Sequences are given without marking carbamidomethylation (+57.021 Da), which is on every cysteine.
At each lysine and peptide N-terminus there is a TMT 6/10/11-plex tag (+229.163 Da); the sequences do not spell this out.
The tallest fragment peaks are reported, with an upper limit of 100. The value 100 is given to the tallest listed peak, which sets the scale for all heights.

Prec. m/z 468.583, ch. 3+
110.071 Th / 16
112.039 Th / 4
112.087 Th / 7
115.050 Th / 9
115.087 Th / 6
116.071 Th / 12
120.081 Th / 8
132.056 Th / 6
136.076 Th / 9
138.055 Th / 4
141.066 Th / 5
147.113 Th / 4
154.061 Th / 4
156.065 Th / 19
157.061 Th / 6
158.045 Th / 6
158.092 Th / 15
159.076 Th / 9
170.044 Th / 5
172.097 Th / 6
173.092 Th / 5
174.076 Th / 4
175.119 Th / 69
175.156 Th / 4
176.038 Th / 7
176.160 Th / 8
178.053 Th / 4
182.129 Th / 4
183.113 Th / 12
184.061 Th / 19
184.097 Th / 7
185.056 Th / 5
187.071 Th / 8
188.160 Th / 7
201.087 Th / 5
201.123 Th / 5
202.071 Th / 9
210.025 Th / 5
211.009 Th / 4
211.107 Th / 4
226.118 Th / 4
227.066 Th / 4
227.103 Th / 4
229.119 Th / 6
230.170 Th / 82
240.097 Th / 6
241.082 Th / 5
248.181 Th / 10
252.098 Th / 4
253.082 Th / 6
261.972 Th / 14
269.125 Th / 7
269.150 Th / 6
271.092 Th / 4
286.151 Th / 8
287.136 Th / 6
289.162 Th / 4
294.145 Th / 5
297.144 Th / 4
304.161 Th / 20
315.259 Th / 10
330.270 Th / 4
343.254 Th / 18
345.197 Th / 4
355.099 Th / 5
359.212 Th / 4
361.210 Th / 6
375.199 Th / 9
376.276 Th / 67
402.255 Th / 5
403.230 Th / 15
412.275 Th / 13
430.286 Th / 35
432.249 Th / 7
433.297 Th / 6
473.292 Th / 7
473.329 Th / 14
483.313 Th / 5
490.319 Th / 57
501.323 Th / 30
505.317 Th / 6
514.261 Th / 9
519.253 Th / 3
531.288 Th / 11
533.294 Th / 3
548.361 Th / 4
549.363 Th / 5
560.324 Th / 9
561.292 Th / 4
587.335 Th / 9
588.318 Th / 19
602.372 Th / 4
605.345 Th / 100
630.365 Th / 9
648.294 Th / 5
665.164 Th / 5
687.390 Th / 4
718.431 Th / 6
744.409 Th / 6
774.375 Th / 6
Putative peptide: ISAEGGEQVER (confidence 0.99)
Modified residues: only the fixed ones | Elemental formula: C55[13C]4H99N16[15N]O22 | Calculated monoisotopic mass: 1402.7255 Da | Explained intensity: 36% | Organism: Homo sapiens | Residues the ladder does not order: none
Labelled peaks: 230.17 -> intact tag, 175.12 -> y1, 430.29 -> b2, 501.32 -> b3, 304.16 -> y2, 343.25 -> b1, 158.09 -> y1-NH3, 403.23 -> y3, 473.33 -> a3, 412.28 -> b2-H2O, 531.29 -> y4, 315.26 -> a1, 514.26 -> y4-NH3, 630.37 -> b4, 286.15 -> y2-H2O, 112.09 -> imm(R-NH3), 774.38 -> y7, 287.14 -> y2-NH3, 744.41 -> b6, 483.31 -> b3-H2O, 602.37 -> a4, 687.39 -> b5

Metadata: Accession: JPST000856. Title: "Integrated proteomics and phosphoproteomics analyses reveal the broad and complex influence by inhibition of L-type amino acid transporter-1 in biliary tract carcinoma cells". The origin of the sample is Homo sapiens. Experimental condition: strain: KKU-100; material: biliary tract cancer cells; extract: whole proteome. Protease for the digest: trypsin. Spectra from Q Exactive.